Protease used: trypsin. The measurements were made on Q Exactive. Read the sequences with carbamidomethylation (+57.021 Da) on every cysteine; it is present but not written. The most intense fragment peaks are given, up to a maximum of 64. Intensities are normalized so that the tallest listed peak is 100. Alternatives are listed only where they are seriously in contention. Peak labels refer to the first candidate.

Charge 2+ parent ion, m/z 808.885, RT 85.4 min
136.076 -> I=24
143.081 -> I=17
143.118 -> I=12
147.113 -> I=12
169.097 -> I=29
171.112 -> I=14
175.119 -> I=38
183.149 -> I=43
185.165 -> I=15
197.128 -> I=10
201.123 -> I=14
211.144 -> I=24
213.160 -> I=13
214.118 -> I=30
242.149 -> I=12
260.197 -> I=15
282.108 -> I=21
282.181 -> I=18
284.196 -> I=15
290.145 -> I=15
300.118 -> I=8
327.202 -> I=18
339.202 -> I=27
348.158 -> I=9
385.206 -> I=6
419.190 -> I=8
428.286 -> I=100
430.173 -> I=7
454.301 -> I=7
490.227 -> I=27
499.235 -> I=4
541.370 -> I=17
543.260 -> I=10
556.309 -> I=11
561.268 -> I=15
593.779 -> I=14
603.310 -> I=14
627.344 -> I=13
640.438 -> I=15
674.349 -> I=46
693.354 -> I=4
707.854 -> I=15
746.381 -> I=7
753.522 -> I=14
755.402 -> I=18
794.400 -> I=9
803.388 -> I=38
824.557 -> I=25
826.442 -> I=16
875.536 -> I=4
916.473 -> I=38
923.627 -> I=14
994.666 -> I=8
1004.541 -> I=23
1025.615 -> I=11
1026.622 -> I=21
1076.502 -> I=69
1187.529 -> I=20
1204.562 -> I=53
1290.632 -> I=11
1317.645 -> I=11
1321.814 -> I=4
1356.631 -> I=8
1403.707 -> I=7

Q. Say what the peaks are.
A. 175.119 (y1), 290.145 (y2), 419.190 (y3), 490.227 (y4), 603.310 (y5), 674.349 (y6), 803.388 (y7), 916.473 (y8), 1076.502 (y9), 1204.562 (y10), 1317.645 (y11), 707.854 (y12 2+), 300.118 (b3), 1187.529 (y10-NH3), 593.779 (y10-H2O 2+), 282.108 (b3-H2O), 339.202 (internal PIQ), 385.206 (internal Q(deam)AIA), 499.235 (internal PIQC)

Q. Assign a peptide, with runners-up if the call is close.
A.
#1 DSPIQCIQ(deam)AIAEN(deam)R - very high

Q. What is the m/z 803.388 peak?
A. At m/z 803.388 the ion is y7, which denotes the last 7 residues (QAIAENR), charge 1+.

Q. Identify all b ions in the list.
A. b3.